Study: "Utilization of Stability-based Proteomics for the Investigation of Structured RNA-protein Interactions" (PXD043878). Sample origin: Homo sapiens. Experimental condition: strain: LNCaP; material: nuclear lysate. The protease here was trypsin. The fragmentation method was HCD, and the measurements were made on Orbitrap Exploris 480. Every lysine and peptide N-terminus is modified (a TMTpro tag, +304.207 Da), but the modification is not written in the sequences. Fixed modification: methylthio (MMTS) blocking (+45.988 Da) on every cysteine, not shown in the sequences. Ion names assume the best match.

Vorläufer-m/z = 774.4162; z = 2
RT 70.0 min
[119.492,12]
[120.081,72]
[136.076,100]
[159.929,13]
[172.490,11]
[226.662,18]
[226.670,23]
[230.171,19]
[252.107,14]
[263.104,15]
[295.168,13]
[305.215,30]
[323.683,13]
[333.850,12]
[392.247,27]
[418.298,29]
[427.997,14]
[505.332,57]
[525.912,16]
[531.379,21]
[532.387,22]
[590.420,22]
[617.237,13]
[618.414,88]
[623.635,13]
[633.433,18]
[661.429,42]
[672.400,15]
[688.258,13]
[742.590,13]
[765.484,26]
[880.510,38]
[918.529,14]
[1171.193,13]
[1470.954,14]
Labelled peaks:
295.168	y2
392.247	b1
505.332	b2
618.414	b3
765.484	b4
880.510	b5
590.420	a3
263.104	int FD
120.081	imm(F)
136.076	imm(Y)
305.215	tag ion
Proposed peptides:
- SLIFDQSGTYL: very strong, 99%
Calculated mass: 1546.8204 Da; Mass error: -1.6 ppm; Bonds covered: 6 of 10; Protein's organism: Homo sapiens; Residues whose order the peaks leave open: Q6-T9, Y10-L11